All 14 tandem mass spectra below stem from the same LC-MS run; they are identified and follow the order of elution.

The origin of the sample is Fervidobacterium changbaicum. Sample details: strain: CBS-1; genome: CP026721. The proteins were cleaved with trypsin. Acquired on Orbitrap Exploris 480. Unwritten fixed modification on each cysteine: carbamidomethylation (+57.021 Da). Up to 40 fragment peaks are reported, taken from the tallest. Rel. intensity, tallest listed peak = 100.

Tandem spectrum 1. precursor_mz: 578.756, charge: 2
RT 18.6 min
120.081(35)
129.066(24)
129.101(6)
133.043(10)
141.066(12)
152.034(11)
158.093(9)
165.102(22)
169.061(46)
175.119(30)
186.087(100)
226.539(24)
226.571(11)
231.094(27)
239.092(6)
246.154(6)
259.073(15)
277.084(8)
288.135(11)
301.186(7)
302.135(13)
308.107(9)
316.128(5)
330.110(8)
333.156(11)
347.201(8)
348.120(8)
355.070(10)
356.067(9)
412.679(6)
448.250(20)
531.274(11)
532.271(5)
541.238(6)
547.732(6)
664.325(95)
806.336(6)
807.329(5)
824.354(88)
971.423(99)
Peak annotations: y1 +R (175.119), y2 +A (246.154), y3 +T (347.201), y4 +T (448.250), y6 +SE (664.325), y7 +C (824.354), y7^2 (412.679), y8 +F (971.423), b2 +GQ (186.087), b3 +F (333.156), y7-H2O (806.336), y7-NH3 (807.329), y9-H2O^2 (541.238), b2-NH3 (169.061), b3-NH3 (316.128), a2 (158.093), internal FC (308.107), immonium F (120.081), immonium C(cam) (133.043)
Sequence: GQFCSETTAR
Conf.: 0.99
Runners-up: none

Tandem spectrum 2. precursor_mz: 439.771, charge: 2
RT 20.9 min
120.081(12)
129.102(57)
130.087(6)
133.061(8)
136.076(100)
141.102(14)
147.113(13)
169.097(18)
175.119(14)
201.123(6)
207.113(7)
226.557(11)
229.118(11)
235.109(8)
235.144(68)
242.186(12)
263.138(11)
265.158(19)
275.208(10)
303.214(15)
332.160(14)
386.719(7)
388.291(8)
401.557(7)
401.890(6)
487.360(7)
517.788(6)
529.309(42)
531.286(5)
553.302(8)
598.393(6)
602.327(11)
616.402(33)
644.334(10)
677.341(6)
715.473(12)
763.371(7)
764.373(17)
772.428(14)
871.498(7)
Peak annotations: y1 +K (147.113), y2 +K (275.208), y3 +L (388.291), y4 +V (487.360), y5 +E (616.402), y6 +V (715.473), b2 +YV (263.138), y1-H2O (129.102), y1-NH3 (130.087), y5-H2O (598.393), a2 (235.144), internal VE-CO (201.123), internal VE (229.118), internal LK (242.186), immonium Y (136.076)
Sequence: YVEVLKK
Conf.: 0.99
Runners-up: none
Likely co-fragmented peptide: IPAYVKDPEKR/3 at m/z 439.25, with y1 (175.119), y2 (303.214), y4 (529.309), y5 (644.334), y6 (772.428), y7 (871.498)

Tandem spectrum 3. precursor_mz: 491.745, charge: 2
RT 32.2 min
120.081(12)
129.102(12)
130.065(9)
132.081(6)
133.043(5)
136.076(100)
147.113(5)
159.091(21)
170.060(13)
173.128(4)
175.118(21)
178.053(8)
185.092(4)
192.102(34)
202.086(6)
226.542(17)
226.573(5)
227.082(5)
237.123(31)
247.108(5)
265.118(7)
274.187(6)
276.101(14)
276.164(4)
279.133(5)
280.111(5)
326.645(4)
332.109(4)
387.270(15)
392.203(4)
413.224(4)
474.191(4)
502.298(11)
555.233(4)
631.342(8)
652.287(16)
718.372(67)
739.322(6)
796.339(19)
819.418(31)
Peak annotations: y1 +R (175.118), y2 +V (274.187), y3 +L (387.270), y4 +D (502.298), y5 +E (631.342), y6 +S (718.372), y7 +T (819.418), b2 +YT (265.118), b2-H2O (247.108), a2 (237.123), internal SED (332.109), immonium Y (136.076)
Sequence: YTSEDLVR
Conf.: 0.99
Runners-up: none

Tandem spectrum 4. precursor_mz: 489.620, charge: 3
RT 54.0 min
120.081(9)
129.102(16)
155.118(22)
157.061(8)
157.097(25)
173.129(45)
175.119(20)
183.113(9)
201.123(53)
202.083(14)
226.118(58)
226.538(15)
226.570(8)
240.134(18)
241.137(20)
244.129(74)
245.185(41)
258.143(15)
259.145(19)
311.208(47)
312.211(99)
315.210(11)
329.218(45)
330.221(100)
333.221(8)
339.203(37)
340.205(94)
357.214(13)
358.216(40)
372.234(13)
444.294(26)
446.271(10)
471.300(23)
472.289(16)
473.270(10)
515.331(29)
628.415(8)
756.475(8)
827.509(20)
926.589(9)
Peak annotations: y1 +R (175.119), y4 +GVI (444.294), y5 +A (515.331), y6 +L (628.415), y8 +GA (756.475), y9 +A (827.509), y10 +V (926.589), b2 +SN (202.083)
Sequence: SNPNKVAGALAGVIR
Conf.: 0.90
Runners-up: none

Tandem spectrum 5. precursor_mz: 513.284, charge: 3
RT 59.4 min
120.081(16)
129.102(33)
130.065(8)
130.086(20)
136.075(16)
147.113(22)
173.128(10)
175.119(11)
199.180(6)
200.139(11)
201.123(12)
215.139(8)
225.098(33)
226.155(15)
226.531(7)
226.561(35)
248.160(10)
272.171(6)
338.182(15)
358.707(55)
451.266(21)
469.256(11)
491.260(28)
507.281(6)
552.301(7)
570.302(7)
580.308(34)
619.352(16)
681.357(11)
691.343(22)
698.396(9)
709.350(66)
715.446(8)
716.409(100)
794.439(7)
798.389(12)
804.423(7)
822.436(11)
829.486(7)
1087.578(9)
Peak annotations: y1 +K (147.113), y2 +T (248.160), y4 +GW (491.260), y5 +K (619.352), y6 +P (716.409), y6^2 (358.707), y7 +I (829.486), y9 +EE (1087.578), b2 +HS (225.098), b3 +L (338.182), b4 +I (451.266), b5 +E (580.308), b6 +E (709.350), b7 +I (822.436), y1-H2O (129.102), y1-NH3 (130.086), y6-H2O (698.396), b6-H2O (691.343), b7-H2O (804.423), a6 (681.357), a7 (794.439), p-H2O^3 (507.281), internal SL-CO (173.128), internal SL (201.123), internal PK (226.155), internal PKGW (469.256), internal PKGWT (570.302)
Sequence: HSLIEEIPKGWTK
Conf.: 0.99
Runners-up: none

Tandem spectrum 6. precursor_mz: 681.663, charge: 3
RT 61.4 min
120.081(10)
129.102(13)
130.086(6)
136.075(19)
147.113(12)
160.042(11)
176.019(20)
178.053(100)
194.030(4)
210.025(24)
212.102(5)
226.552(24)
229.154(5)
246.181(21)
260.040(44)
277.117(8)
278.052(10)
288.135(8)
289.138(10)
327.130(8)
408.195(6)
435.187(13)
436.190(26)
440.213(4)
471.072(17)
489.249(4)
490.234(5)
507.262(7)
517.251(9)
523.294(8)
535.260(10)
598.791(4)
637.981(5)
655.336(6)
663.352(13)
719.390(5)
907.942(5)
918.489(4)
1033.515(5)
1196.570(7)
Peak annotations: y1 +K (147.113), y6 (719.390), y8 +AQ (918.489), y9 +D (1033.515), y10 +Y (1196.570), y10^2 (598.791), y11^2 +L (655.336), y15^2 (907.942), y16^3 +P (637.981), y1-H2O (129.102), y1-NH3 (130.086), immonium Y (136.075)
Sequence: MPNDLYLYDAQKDESIK
Conf.: 0.90
Runners-up: none

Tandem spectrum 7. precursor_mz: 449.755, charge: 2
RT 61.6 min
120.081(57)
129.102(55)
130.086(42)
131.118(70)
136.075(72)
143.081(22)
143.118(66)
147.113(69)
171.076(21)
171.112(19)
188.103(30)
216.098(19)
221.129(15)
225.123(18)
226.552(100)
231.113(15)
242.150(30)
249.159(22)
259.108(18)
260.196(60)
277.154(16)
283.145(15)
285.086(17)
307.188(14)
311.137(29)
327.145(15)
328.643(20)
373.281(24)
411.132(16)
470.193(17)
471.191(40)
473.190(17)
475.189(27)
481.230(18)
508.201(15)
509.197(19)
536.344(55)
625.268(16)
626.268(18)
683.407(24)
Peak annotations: y1 +K (147.113), y2 +L (260.196), y3 +I (373.281), y4 +Y (536.344), y5 +F (683.407), b2 +NT (216.098), y1-H2O (129.102), y1-NH3 (130.086), a2 (188.103), immonium F (120.081), immonium Y (136.075)
Sequence: NTFYILK
Conf.: 0.99
Runners-up: none

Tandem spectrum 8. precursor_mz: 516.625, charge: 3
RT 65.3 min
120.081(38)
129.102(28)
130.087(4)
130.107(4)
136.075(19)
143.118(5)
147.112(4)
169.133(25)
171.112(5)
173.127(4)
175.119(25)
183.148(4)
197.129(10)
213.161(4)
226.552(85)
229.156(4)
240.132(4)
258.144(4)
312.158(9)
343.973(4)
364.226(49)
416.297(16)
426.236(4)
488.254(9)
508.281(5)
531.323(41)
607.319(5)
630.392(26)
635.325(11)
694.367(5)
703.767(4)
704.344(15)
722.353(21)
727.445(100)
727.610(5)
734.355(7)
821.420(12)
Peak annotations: y1 +R (175.119), y3 +LK (416.297), y4 +D (531.323), y5 +V (630.392), y6 +P (727.445), y6^2 (364.226), b4 (488.254), b5 +F (635.325), b6 +S (722.353), b7 +V (821.420), b6-H2O (704.344), internal VP-CO (169.133), internal VP (197.129), immonium F (120.081)
Sequence: KLDMFSVPVDLKR
Conf.: 0.99
Runners-up: none

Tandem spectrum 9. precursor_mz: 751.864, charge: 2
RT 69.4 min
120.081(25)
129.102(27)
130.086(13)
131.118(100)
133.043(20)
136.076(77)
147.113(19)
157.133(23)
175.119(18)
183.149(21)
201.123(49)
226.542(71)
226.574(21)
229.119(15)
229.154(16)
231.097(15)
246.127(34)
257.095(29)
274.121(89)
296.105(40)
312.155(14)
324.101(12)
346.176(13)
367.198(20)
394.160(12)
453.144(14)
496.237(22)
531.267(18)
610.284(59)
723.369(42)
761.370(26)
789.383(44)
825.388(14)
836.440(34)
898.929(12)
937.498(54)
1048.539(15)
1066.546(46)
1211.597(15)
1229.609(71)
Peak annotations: y1 +K (147.113), y3 +GY (367.198), y4 +E (496.237), y5 +N (610.284), y6 +I (723.369), y7 +L (836.440), y8 +T (937.498), y9 +E (1066.546), y10 +Y (1229.609), b2 +LC (274.121), y1-H2O (129.102), y1-NH3 (130.086), y9-H2O (1048.539), y10-H2O (1211.597), a2 (246.127), internal ET (231.097), internal CY-CO (296.105), internal CY (324.101), internal YET (394.160), internal CYE (453.144), immonium C(cam) (133.043), immonium Y (136.076)
Sequence: LCYETLINEGYK
Conf.: 0.99
Runners-up: none

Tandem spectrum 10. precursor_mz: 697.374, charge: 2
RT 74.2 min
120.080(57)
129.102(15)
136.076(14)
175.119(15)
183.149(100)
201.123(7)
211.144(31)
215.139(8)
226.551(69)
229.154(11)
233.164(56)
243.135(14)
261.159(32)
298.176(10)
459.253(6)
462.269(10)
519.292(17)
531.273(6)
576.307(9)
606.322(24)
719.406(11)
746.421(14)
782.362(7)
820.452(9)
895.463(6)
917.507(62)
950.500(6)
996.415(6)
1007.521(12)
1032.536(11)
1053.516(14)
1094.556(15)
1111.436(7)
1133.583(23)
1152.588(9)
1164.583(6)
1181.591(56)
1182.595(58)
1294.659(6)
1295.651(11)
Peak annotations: y4 (462.269), y5 +G (519.292), y6 +S (606.322), y7 +I (719.406), y8 +T (820.452), y9 +P (917.507), y9^2 (459.253), y10 +D (1032.536), y11 +T (1133.583), b2 +IF (261.159), y1-H2O (129.102), y2-NH3 (201.123), a2 (233.164), immonium F (120.080)
Sequence: IFTDPTISGPFAK
Conf.: 0.99
Runners-up: none

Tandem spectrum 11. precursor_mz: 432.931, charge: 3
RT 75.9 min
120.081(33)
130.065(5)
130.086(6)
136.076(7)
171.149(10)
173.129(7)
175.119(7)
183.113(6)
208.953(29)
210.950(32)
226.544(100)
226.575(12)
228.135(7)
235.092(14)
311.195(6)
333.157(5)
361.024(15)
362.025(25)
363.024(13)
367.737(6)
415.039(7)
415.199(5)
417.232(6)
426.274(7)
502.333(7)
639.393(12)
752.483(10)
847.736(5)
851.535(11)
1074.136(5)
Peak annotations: y1 +R (175.119), y4 +TLL (502.333), y5 +H (639.393), y6 +L (752.483), y7 +V (851.535), y7^2 (426.274), b2 +LN (228.135), y5-H2O^2 (311.195), y6-H2O^2 (367.737), internal NAF (333.157), immonium F (120.081)
Sequence: LNAFVLHTLLR
Conf.: 0.99
Runners-up: none

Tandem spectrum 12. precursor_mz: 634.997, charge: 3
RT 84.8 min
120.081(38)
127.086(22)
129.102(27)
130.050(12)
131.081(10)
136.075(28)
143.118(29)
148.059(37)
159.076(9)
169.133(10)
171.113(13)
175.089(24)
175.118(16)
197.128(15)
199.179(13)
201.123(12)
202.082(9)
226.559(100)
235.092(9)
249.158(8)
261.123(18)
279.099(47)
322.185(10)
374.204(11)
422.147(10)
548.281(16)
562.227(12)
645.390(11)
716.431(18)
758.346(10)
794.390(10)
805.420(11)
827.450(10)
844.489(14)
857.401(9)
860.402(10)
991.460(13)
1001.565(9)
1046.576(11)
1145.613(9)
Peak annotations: y6 (645.390), y7 +A (716.431), y8 +Q (844.489), y10 +MA (1046.576), y11 +V (1145.613), b6 (562.227), b8 +PV (758.346), y1-H2O (129.102), y8-NH3 (827.450), a2 (175.089)
Sequence: AMGSTNPVVMAQATINGIK
Conf.: 0.90
Runners-up: none

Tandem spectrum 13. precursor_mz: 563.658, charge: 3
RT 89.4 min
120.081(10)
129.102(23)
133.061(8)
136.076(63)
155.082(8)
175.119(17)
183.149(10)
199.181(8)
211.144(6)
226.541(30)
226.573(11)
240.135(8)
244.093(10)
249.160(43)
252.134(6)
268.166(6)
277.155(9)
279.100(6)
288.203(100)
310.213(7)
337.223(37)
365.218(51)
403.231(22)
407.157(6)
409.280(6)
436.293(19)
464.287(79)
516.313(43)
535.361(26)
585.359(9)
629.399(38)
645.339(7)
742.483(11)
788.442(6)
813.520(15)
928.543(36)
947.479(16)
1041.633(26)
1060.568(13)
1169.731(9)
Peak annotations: y1 +R (175.119), y2 +L (288.203), y3 +D (403.231), y4 +L (516.313), y5 +I (629.399), y6 +L (742.483), y7 +A (813.520), y8 +D (928.543), y9 +I (1041.633), y10 +K (1169.731), y13^2 +YDQ (788.442), b2 +LY (277.155), b8 (947.479), b9 +L (1060.568), a2 (249.160), internal DQ (244.093), internal YD (279.100), internal YDQ (407.157), immonium Y (136.076)
Sequence: LYDQKIDALILDLR
Conf.: 0.99
Runners-up: none

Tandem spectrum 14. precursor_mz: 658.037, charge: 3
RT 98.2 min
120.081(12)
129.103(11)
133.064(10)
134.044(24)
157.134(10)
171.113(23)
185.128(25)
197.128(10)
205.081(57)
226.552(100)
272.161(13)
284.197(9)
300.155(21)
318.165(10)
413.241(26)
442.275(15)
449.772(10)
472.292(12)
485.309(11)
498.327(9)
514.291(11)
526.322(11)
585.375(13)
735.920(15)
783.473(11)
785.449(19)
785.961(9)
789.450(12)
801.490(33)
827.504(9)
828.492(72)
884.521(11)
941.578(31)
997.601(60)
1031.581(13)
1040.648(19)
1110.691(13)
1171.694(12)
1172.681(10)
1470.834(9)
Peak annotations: y7 (828.492), y8 +L (941.578), y9 +V (1040.648), y10 +M (1171.694), y13 +GEL (1470.834), y13^2 (735.920), y14^2 +V (785.449), b2 +IG (171.113), b3 +T (272.161), internal GEL (300.155)
Sequence: IGTMVGELMVLPLKDLSR
Conf.: 0.90
Runners-up: none